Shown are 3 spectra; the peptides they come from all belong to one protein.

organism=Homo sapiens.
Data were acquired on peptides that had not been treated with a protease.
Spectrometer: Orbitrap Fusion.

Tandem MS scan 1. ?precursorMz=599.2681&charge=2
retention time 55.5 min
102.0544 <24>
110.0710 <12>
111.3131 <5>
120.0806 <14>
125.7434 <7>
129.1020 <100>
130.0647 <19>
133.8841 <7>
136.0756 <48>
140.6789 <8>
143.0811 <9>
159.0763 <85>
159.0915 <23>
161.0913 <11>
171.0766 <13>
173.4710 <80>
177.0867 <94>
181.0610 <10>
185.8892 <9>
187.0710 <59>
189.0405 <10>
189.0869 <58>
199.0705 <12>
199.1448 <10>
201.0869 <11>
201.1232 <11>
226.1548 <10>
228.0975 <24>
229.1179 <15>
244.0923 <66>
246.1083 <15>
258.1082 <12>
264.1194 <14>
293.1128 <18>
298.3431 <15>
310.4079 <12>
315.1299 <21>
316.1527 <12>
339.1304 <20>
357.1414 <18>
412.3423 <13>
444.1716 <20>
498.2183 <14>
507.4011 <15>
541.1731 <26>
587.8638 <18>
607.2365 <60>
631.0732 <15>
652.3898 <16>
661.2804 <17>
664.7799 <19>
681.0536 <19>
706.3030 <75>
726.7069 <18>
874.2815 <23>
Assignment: DAGAEYVVESTG (99%)
Peak annotations: 102.0544 -> immonium E; 136.0756 -> immonium Y; 159.0763 -> a2; 161.0913 -> internal ST-CO; 171.0766 -> internal ST-H2O; 177.0867 -> y2; 187.0710 -> b2; 189.0869 -> internal ST; 199.1448 -> internal VV; 201.0869 -> internal AE; 201.1232 -> internal VE-CO; 229.1179 -> internal VE; 244.0923 -> b3; 246.1083 -> y3-H2O; 258.1082 -> internal GAE; 264.1194 -> y3; 293.1128 -> internal EY; 315.1299 -> b4; 444.1716 -> b5; 607.2365 -> b6; 706.3030 -> b7

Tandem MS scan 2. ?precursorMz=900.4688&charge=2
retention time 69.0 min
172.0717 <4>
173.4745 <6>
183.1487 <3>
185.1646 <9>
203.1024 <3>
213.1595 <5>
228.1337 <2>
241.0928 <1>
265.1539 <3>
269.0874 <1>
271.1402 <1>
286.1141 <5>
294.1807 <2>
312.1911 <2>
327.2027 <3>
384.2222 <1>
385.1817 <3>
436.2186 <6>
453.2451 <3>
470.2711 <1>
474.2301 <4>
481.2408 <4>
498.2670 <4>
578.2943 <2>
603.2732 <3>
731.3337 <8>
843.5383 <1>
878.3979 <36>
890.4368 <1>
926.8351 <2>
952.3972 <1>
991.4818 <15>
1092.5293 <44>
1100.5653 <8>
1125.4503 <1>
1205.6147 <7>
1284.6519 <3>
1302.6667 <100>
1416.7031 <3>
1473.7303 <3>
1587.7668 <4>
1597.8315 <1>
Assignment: VINGNPITIFQERDPS (99%)
Peak annotations: 172.0717 -> internal NG; 185.1646 -> a2; 203.1024 -> y2; 213.1595 -> b2; 228.1337 -> internal IN; 286.1141 -> internal NGN; 294.1807 -> internal PIT-H2O; 312.1911 -> internal PIT; 327.2027 -> b3; 384.2222 -> b4; 470.2711 -> a5; 474.2301 -> y4; 481.2408 -> b5-NH3; 498.2670 -> b5; 578.2943 -> b6-NH3; 603.2732 -> y5; 731.3337 -> y6; 878.3979 -> y7; 991.4818 -> y8; 1092.5293 -> y9; 1205.6147 -> y10; 1284.6519 -> y11-H2O; 1302.6667 -> y11; 1416.7031 -> y12; 1473.7303 -> y13; 1587.7668 -> y14; 1597.8315 -> b14

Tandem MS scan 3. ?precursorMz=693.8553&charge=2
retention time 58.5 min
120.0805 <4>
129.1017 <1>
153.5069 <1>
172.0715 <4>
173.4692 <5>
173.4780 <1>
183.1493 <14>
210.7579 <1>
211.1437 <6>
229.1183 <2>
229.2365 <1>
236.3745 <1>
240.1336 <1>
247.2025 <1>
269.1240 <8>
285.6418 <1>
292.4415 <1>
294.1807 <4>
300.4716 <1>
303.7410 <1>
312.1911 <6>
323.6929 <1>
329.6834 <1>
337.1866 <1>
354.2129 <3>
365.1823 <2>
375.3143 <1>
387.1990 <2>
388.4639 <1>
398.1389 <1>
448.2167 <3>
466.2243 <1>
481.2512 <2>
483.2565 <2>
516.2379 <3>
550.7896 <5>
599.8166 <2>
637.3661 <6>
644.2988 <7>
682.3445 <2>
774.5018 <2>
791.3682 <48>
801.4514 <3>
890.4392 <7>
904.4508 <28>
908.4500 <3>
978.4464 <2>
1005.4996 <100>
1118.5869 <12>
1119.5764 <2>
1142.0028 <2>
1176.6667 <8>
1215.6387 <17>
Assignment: GNPITIFQERDP (99%)
Peak annotations: 120.0805 -> immonium F; 172.0715 -> b2; 183.1493 -> internal PI-CO; 211.1437 -> internal PI; 269.1240 -> b3; 294.1807 -> internal PIT-H2O; 312.1911 -> internal PIT; 365.1823 -> b4-NH3; 387.1990 -> y3; 466.2243 -> b5-NH3; 483.2565 -> b5; 516.2379 -> y4; 550.7896 -> y9-H2O^2+; 644.2988 -> y5; 791.3682 -> y6; 904.4508 -> y7; 1005.4996 -> y8; 1118.5869 -> y9; 1215.6387 -> y10

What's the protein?
Glyceraldehyde-3-phosphate dehydrogenase (GAPDH, P04406).

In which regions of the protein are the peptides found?
VINGNPITIFQERDPS (68-83), GNPITIFQERDP (71-82), DAGAEYVVESTG (89-100).

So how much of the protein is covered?
Covered residues: 28/335 (8%).